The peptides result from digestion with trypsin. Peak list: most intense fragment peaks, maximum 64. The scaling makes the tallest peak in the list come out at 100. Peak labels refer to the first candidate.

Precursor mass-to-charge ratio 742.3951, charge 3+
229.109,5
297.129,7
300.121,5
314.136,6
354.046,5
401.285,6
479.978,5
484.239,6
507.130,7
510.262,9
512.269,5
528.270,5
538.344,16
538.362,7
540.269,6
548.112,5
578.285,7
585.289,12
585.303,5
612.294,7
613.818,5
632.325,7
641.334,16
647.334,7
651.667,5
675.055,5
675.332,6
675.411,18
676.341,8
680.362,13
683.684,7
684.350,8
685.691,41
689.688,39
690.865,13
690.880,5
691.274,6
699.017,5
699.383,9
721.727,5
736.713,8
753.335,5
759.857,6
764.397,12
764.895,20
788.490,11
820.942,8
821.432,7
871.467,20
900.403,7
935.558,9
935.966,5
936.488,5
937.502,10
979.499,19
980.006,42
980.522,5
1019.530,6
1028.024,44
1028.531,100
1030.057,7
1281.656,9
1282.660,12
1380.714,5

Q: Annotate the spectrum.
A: 401.285 y3 +LLR; 538.344 y4 +H; 675.411 y5 +H; 788.490 y6 +L; 935.558 y7 +F; 1281.656 y10 +GC(cam)E; 641.334 y10^2; 1380.714 y11 +V; 690.865 y11^2; 764.397 y12^2 +F; 820.942 y13^2 +I; 871.467 y14^2 +T; 979.499 y16^2 +SE; 1028.024 y17^2 +P; 685.691 y17^3; 484.239 b4; 585.289 b5 +T; 632.325 y10-H2O^2; 1019.530 y17-NH3^2; 680.362 b6-H2O; 736.713 precursor-NH3^3; 314.136 internal PSE; 528.270 internal PSETI; 675.332 internal PSETIF; 764.895 y12^2 M+1; 980.006 y16^2 M+1; 1028.531 y17^2 M+1; 1282.660 y10 M+1

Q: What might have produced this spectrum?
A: (cam)-LPSETIFVGC(cam)EFLHHLLR (prob. 85%)